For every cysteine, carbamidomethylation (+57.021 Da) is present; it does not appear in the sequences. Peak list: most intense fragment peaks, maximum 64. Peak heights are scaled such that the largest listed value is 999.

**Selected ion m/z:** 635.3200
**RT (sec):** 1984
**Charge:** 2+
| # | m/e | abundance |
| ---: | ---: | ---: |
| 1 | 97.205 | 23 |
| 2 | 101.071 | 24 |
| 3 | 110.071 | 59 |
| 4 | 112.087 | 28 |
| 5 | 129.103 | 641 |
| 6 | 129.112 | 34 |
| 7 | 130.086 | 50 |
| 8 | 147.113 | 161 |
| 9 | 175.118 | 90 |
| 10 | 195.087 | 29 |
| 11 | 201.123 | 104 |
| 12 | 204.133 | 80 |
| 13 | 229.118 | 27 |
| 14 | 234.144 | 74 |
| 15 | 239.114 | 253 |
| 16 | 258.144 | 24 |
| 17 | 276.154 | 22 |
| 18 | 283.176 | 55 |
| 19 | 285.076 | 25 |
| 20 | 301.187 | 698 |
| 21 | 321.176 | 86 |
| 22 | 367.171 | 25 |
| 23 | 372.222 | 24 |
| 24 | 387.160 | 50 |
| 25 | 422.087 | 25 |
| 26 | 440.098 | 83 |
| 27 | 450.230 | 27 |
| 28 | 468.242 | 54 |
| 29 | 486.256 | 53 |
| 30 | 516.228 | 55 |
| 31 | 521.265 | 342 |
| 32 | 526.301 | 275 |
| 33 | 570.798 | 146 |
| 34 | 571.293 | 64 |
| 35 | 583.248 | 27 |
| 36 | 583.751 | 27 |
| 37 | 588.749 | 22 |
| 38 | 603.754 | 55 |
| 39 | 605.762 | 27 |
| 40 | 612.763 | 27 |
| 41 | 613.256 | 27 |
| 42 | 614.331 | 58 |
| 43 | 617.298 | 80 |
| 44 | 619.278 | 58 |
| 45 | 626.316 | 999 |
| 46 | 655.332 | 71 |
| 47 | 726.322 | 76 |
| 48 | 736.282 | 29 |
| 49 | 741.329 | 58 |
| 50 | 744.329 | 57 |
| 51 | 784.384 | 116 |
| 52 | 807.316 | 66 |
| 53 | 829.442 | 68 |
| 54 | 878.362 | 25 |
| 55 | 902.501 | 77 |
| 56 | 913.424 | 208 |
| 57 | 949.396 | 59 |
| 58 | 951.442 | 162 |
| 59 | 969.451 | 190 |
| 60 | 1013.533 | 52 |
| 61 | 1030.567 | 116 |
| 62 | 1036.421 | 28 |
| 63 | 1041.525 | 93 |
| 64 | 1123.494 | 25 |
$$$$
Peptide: EVKEEEPGAPGK
Estimated confidence: 0.99
Elemental formula: C54H88N14O21; Cleavages seen: 9 of 11; Observed mass: 1268.625 Da; Residues whose order the peaks leave open: P7-G8
Peak labels:
129.103 → y_1-H2O
130.086 → y_1-NH3
147.113 → y_1
201.123 → a_2
204.133 → y_2
229.118 → b_2
258.144 → KE internal
283.176 → y_3-H2O
301.187 → y_3
372.222 → y_4
468.242 → b_4-H2O
486.256 → b_4
516.228 → KEEE internal
521.265 → y_10^2
526.301 → y_6
570.798 → y_11^2
626.316 → precursor-H2O^2
726.322 → b_6-H2O
784.384 → y_8
913.424 → y_9
951.442 → b_9-H2O
969.451 → b_9
1041.525 → y_10

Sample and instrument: The sample analysed here came from Homo sapiens. Conditions of this sample: material: glioblastoma cell line cells. The spectra were recorded with HCD fragmentation.